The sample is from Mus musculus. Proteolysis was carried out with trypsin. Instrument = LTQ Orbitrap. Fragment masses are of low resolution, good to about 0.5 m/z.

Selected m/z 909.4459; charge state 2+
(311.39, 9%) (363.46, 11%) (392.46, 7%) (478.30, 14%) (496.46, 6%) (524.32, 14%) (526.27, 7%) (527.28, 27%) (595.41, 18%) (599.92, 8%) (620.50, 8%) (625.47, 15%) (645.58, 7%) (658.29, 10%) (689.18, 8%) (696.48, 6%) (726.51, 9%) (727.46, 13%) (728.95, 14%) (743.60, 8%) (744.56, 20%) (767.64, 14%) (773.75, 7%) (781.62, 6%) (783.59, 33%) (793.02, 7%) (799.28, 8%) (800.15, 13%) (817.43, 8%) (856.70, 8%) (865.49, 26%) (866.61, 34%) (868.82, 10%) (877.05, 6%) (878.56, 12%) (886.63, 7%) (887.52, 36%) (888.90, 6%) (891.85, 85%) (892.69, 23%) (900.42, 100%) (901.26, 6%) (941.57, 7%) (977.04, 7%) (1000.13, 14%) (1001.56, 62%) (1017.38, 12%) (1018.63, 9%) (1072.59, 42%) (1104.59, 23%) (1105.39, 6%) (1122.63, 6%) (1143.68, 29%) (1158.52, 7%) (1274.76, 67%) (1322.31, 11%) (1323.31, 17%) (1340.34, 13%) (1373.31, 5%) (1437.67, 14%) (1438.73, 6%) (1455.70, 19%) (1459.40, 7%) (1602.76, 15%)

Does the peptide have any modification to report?
Yes, list a heavy SILAC label on K17.

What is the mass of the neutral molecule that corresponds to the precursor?
Multiplying (m/z − 1.00728) by 2 gives a neutral mass of 1816.877 Da.

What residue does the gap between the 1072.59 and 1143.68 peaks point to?
The two peaks differ by 71.09; this matches alanine (A), residue mass 71.04.

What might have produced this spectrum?
QSTQVMAASMSAFDPLK(+6) [99%]

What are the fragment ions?
900.42,p-H2O²⁺
1274.76,y12
1001.56,y9
1072.59,y10
887.52,b9-NH3
783.59,y7
1143.68,y11
527.28,b5-NH3
1104.59,b11-H2O
1455.70,b14
1602.76,y15
625.47,y5
478.30,y4
1437.67,b14-H2O
363.46,y3
658.29,b6-NH3
817.43,b8
526.27,b5-H2O
793.02,y15-H2O²⁺
886.63,b9-H2O
1122.63,b11
696.48,y6

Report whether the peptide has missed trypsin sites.
None present.

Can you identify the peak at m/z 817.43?
m/z: 817.43 | Ion: b8 | Description: the first 8 residues (QSTQVMAA), charge 1+

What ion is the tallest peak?
What appears at m/z 900.42 is p-H2O²⁺, namely the whole peptide after loss of water.

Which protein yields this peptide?
TFG protein (Tfg, Q9Z1A1), residues 157 to 173.